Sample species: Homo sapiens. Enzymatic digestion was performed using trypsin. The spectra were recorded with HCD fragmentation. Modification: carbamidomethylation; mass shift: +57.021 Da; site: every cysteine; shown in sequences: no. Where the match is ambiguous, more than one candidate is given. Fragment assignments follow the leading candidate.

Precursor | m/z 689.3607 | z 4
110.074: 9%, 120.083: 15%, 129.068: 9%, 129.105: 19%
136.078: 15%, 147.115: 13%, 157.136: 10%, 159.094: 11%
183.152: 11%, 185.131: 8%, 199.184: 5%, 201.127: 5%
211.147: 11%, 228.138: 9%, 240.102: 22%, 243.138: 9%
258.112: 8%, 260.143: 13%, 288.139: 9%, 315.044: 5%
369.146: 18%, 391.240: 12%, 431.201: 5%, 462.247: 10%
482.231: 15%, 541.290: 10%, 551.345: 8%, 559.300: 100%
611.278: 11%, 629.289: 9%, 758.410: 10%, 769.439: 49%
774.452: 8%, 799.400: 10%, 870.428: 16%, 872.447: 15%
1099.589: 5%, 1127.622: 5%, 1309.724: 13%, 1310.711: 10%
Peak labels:
- 110.074: immonium H
- 129.105: y1-H2O
- 147.115: y1
- 157.136: AI-CO internal
- 183.152: PL-CO internal
- 185.131: AI internal
- 211.147: PL internal
- 228.138: IN internal
- 240.102: b2-H2O
- 243.138: EL internal
- 258.112: b2
- 369.146: b3-H2O
- 462.247: y4
- 482.231: b4-H2O
- 541.290: y5-H2O
- 559.300: y5
- 611.278: b5-H2O
- 629.289: b5
- 769.439: y7
- 799.400: b7
- 870.428: b8
- 1099.589: y10
- 1309.724: y12
Proposed peptide: EQELEVAAINPNHPLAQMPLPPSMK
Certainty: high, 90%
Calculated monoisotopic mass: 2753.3881 Da | Precursor error: +9.3 ppm | Share of listed intensity explained: 71% | Backbone bonds with an ion: 10 of 24 | Source protein: Regulatory-associated protein of mTOR (RPTOR, Q8N122) | Observed mass: 2753.414 Da | Stretches of unproven order: E1-Q2, E3-E5, V6-A7, I9-H13, P14-L15, A16-M18, P19-L20, P22-M24